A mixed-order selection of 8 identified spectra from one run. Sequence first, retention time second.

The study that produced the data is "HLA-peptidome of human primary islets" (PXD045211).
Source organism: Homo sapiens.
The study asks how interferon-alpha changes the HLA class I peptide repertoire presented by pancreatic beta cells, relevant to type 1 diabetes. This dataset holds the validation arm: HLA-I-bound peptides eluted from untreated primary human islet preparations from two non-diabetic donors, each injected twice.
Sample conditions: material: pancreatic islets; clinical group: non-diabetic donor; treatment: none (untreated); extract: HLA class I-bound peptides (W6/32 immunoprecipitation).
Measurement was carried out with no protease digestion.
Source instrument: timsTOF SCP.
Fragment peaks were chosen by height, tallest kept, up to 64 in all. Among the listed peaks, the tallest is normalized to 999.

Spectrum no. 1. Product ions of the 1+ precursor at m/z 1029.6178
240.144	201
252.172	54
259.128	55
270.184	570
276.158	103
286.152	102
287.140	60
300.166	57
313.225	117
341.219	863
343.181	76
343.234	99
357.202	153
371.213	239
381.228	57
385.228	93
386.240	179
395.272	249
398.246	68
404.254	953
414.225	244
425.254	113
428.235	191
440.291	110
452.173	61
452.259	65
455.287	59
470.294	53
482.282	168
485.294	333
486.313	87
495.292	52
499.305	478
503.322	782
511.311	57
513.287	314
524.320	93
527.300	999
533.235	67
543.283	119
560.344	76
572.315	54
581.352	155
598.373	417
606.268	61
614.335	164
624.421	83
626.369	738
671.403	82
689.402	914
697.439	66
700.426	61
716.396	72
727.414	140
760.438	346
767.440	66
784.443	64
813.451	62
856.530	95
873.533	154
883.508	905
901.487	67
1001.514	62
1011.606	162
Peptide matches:
1. GVLAWVKEK | confident
What each peak is:
ion	m/z
y2	276.158
y3	404.254
y4	503.322
y5	689.402
y6	760.438
y7	873.533
b3	270.184
b4	341.219
b5	527.300
b6	626.369
b8	883.508
y3-H2O	386.240
a4	313.225
a5	499.305
a6	598.373
parent-H2O	1011.606
int(WV)	286.152
int(LAW)	371.213
int(AWVK)	485.294
RT: 32.0 min

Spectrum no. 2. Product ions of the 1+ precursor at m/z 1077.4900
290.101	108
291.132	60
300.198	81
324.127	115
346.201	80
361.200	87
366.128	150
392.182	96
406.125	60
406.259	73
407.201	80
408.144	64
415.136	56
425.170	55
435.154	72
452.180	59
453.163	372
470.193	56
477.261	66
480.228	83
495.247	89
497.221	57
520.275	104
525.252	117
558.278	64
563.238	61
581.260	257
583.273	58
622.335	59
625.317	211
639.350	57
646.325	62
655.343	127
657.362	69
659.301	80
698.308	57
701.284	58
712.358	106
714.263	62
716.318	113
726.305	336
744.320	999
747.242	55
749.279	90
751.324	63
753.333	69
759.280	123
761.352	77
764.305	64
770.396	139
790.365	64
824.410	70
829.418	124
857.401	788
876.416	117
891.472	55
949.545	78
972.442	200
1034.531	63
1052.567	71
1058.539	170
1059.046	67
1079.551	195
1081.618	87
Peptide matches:
1. SDYSKYLDS | confident
What each peak is:
ion	m/z
y4	497.221
y5	625.317
y6	712.358
b3	366.128
b4	453.163
b5	581.260
b6	744.320
b7	857.401
b8	972.442
b4-H2O	435.154
b5-H2O	563.238
b6-H2O	726.305
a4	425.170
a6	716.318
a7	829.418
int(YLD)	392.182
int(KYLD)	520.275
RT: 31.4 min

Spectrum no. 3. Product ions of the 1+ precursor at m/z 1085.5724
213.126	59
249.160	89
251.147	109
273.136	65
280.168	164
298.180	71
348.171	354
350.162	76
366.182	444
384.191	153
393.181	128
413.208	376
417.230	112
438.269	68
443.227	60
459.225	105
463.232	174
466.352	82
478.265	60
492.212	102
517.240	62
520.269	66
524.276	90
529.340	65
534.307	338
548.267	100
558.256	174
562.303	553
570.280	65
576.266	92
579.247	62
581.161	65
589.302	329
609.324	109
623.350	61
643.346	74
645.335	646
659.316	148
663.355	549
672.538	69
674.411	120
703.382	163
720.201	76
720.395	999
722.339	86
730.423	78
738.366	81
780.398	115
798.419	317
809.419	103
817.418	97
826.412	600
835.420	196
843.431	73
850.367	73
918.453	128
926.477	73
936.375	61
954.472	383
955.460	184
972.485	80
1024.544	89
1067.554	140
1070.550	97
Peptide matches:
1. HLDPVTYQI | confident
What each peak is:
ion	m/z
y4	524.276
y5	623.350
y6	720.395
y7	835.420
b2	251.147
b3	366.182
b4	463.232
b5	562.303
b6	663.355
b7	826.412
b8	954.472
y6-NH3	703.382
y7-H2O	817.418
b6-H2O	645.335
a5	534.307
a7	798.419
a8	926.477
parent-H2O	1067.554
int(PVT-H2O)	280.168
int(PVT)	298.180
int(TYQ)	393.181
int(DPVT)	413.208
int(PVTYQ)	589.302
b8 M+1	955.460
RT: 40.7 min

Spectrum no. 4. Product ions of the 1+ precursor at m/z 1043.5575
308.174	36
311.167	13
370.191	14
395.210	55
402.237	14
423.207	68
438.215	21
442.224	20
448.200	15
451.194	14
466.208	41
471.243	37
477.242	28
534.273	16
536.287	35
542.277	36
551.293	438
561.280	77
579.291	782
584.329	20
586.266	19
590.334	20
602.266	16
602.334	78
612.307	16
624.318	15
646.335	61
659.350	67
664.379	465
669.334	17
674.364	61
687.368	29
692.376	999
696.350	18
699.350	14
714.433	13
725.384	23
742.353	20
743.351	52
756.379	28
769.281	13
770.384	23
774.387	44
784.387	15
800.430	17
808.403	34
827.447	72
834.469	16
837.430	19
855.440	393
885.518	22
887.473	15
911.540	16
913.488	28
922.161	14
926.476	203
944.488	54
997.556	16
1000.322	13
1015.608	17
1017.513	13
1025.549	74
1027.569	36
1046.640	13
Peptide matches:
1. GVIDGHIYAV | confident
What each peak is:
ion	m/z
y5	602.334
y6	659.350
y7	774.387
y8	887.473
b5	442.224
b6	579.291
b7	692.376
b8	855.440
b9	926.476
y7-H2O	756.379
b6-H2O	561.280
b7-H2O	674.364
b8-H2O	837.430
a6	551.293
a7	664.379
a8	827.447
parent-H2O	1025.549
int(GHI)	308.174
int(IDGH)	423.207
int(GHIY)	471.243
RT: 42.7 min

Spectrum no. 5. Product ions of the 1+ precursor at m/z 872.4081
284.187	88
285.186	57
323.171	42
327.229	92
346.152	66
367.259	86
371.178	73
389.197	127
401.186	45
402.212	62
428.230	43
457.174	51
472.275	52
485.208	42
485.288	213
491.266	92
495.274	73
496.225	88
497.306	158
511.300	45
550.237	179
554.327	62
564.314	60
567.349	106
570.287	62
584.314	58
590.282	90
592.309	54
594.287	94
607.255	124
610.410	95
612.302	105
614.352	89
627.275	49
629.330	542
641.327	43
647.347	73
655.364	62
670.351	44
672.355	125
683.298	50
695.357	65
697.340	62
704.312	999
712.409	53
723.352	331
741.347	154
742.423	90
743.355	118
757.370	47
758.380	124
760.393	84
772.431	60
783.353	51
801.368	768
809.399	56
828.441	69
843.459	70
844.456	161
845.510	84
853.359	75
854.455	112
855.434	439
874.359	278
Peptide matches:
1. APPGPATMM | confident
What each peak is:
ion	m/z
y5	550.237
y6	607.255
y7	704.312
y8	801.368
b4	323.171
b6	491.266
b7	592.309
b8	723.352
y8-H2O	783.353
b5-H2O	402.212
a7	564.314
a8	695.357
int(PATM)	401.186
RT: 37.0 min

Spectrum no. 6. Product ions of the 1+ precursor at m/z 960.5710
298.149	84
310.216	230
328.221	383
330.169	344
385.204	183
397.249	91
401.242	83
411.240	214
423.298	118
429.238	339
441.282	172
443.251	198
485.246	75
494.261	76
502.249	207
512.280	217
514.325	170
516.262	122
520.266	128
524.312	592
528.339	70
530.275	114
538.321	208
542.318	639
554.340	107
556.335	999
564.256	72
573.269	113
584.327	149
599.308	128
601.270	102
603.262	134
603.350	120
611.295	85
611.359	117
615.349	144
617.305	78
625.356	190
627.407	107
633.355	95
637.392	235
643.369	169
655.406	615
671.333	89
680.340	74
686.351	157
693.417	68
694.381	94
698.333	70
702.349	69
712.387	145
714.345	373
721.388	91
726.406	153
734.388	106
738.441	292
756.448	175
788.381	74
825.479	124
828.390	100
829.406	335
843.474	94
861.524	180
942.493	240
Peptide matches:
1. ILTIDVTSV | confident
What each peak is:
ion	m/z
y5	520.266
y6	633.355
y7	734.388
b3	328.221
b5	556.335
b6	655.406
b7	756.448
b8	843.474
y5-H2O	502.249
y6-H2O	615.349
b4-H2O	423.298
b5-H2O	538.321
b6-H2O	637.392
b7-H2O	738.441
b8-H2O	825.479
a5	528.339
a6	627.407
int(TID)	330.169
int(TIDV)	429.238
int(LTID)	443.251
RT: 58.6 min

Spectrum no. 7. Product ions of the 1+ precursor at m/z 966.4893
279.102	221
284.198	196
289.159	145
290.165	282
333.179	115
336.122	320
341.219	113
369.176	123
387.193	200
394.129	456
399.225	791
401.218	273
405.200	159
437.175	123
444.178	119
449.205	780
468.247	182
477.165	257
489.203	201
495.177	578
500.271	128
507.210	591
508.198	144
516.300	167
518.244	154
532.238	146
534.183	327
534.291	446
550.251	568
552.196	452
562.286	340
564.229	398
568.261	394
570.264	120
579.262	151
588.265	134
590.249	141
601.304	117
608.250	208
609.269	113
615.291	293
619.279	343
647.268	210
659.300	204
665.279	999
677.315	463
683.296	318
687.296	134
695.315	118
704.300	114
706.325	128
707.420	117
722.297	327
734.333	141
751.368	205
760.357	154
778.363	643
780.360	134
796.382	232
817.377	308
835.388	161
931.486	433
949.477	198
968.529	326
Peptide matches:
1. GLIDYDTGI | confident
What each peak is:
ion	m/z
y4	405.200
y5	568.261
y6	683.296
y7	796.382
b3	284.198
b4	399.225
b5	562.286
b6	677.315
b7	778.363
b8	835.388
y4-H2O	387.193
y5-H2O	550.251
y6-H2O	665.279
b6-H2O	659.300
b7-H2O	760.357
b8-H2O	817.377
a5	534.291
int(DYD)	394.129
int(YDTG)	437.175
int(DYDT)	495.177
int(IDYD)	507.210
RT: 54.7 min

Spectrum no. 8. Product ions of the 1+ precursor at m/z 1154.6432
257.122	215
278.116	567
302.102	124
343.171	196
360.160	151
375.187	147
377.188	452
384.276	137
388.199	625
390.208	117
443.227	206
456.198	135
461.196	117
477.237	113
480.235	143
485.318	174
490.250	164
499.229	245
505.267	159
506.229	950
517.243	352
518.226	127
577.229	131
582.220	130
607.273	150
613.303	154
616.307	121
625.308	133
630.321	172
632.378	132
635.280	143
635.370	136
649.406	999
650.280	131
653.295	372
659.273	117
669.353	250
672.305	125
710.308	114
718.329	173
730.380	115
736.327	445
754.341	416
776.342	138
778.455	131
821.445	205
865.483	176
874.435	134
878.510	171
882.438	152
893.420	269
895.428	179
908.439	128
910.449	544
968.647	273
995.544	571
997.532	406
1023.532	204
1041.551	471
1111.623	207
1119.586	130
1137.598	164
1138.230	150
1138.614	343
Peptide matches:
1. NYVEFTRIL | confident
What each peak is:
ion	m/z
y5	649.406
y6	778.455
b2	278.116
b3	377.188
b4	506.229
b5	653.295
b6	754.341
b7	910.449
b8	1023.532
y4-NH3	485.318
y5-NH3	632.378
b5-H2O	635.280
b6-H2O	736.327
b7-NH3	893.420
a5	625.308
a8	995.544
parent-NH3	1137.598
int(VEFT)	477.237
RT: 53.8 min